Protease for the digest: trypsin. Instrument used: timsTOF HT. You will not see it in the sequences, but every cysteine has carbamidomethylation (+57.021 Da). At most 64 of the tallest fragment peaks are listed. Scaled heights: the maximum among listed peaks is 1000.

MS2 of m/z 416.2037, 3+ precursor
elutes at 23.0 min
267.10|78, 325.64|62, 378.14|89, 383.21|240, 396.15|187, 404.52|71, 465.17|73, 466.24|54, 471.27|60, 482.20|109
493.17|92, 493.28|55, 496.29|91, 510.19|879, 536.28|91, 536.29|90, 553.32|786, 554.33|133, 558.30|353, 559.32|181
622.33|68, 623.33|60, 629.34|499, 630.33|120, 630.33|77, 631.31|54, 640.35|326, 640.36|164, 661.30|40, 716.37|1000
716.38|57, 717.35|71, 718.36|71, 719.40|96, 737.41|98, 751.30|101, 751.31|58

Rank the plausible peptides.
HEENPSGLAHR 99%

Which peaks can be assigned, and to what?
267.10 (b2); 378.14 (b3-H2O); 383.21 (y3); 396.15 (b3); 482.20 (a4); 493.17 (b4-NH3); 496.29 (y4); 510.19 (b4); 536.29 (y5-NH3); 553.32 (y5); 622.33 (y6-H2O); 623.33 (y6-NH3); 640.35 (y6); 719.40 (y7-H2O); 737.41 (y7); 751.30 (b7)